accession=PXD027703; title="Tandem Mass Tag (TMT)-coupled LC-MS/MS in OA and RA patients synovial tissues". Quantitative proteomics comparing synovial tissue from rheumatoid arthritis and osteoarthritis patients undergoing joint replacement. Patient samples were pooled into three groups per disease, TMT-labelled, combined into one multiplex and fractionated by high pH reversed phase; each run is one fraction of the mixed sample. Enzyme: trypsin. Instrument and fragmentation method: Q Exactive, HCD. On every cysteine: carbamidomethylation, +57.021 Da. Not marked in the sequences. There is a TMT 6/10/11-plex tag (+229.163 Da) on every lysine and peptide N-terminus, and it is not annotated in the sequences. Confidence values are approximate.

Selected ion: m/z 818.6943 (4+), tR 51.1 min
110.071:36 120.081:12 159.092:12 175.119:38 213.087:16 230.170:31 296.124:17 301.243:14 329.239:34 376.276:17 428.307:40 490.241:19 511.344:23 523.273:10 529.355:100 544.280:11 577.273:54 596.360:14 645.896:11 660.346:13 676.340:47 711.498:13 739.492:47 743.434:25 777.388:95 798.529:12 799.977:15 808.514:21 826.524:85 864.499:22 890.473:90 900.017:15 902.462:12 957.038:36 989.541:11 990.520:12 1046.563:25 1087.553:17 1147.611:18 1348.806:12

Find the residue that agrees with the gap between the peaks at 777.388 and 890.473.
It works out to 113.085, which fits leucine or isoleucine (L/I) (residue mass 113.084).

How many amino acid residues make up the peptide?
28 residues in total.

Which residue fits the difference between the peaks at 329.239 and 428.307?
For a gap of 99.068, the match is valine (V), with residue mass 99.068.

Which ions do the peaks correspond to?
- 110.07: imm(H)
- 159.09: imm(W)
- 175.12: y1
- 213.09: int. PD
- 230.17: tag ion
- 301.24: a1
- 329.24: b1
- 428.31: b2
- 490.24: y3
- 511.34: b3-H2O
- 529.36: b3
- 577.27: y4
- 660.35: int. PPTNLH
- 676.34: y5
- 711.50: a5
- 739.49: b5
- 743.43: b12(2+)
- 777.39: y6
- 798.53: a6
- 799.98: b13(2+)
- 808.51: b6-H2O
- 826.52: b6
- 864.50: b14(2+)
- 890.47: y7
- 900.02: b15(2+)
- 957.04: b16(2+)
- 989.54: y8
- 1046.56: y9
- 1147.61: y10
- 1348.81: b11

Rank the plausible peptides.
- VVTPLSPPTNLHLEANPDTGVLTVSWER: 0.99

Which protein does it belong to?
Fibronectin (FN1, P02751), residues 1170 to 1197.